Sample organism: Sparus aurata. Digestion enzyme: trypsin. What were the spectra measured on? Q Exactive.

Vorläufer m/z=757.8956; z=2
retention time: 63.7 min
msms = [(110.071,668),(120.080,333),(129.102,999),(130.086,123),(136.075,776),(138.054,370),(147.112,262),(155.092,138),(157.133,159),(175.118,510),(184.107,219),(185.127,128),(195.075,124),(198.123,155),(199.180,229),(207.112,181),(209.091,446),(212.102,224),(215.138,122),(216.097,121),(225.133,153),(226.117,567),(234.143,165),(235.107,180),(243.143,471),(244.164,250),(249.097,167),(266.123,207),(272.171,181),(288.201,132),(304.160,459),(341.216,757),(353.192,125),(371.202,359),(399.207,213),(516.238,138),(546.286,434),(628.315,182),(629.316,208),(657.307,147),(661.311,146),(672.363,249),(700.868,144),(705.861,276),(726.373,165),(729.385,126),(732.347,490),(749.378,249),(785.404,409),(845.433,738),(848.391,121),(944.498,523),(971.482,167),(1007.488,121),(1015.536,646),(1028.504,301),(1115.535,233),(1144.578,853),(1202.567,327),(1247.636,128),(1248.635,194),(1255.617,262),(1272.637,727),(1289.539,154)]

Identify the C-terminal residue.
Arginine, i.e. R.

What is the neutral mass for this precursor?
1513.777 Da, found by subtracting 1.00728 from the m/z and multiplying the difference by 2.

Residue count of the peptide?
The peptide has 13 residues.

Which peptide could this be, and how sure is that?
NKQEAVIADLEER
Assignment confidence: near certain, 99%

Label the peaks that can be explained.
1144.578 y10, 845.433 y7, 1272.637 y11, 1015.536 y9, 226.117 b2-NH3, 944.498 y8, 175.118 y1, 732.347 y6, 243.143 b2, 304.160 y2, 546.286 y4, 371.202 b3, 1255.617 y11-NH3, 749.378 precursor-NH3++, 225.133 b2-H2O, 661.311 y5, 700.868 y12++, 353.192 b3-H2O
Likely interfering peptide: LAQSSGWGVMVSHR (2+), giving 185.127 b2, 399.207 y3, 629.316 y5, 785.404 y7, 971.482 y8, 1028.504 y9, 1115.535 y10, 1202.567 y11